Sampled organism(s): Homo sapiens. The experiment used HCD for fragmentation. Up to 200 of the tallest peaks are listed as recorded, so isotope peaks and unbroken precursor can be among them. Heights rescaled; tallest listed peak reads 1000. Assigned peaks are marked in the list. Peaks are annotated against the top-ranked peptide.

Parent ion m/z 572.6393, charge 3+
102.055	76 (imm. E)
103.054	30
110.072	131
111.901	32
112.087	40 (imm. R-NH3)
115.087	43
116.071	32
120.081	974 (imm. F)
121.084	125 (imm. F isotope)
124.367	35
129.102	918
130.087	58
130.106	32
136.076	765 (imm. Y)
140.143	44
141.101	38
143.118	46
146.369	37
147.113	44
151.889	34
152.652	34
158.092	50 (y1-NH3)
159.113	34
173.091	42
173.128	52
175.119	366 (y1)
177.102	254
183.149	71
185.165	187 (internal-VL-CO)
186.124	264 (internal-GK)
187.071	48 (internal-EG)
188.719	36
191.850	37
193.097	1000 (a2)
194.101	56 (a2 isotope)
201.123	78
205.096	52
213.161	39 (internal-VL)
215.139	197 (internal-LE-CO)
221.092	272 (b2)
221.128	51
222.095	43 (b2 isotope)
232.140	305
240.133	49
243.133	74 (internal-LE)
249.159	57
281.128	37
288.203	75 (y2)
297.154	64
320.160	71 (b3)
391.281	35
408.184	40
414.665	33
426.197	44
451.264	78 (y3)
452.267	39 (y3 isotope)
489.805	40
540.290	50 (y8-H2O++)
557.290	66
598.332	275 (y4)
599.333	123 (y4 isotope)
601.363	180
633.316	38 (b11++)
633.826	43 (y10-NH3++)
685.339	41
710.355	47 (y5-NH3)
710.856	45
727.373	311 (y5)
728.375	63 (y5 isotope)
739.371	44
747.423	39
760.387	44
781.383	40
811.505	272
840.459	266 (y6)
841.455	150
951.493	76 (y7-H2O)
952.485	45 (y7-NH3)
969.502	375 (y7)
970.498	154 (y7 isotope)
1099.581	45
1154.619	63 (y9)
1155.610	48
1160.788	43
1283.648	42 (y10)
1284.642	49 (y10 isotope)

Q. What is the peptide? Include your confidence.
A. GYVLEGKELEFYLR
Match probability: 99%

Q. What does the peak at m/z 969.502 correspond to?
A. That's y7 at m/z 969.502, in other words the last 7 residues (ELEFYLR), charge 1+.

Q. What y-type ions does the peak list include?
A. y1, y2, y3, y4, y5, y6, y7, y9 and y10.

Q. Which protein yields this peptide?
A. Small ribosomal subunit protein eS8 (RPS8, P62241), residues 187 to 200.

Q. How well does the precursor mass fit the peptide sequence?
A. By calculation the m/z is 572.6383, which means an error of +1.8 ppm.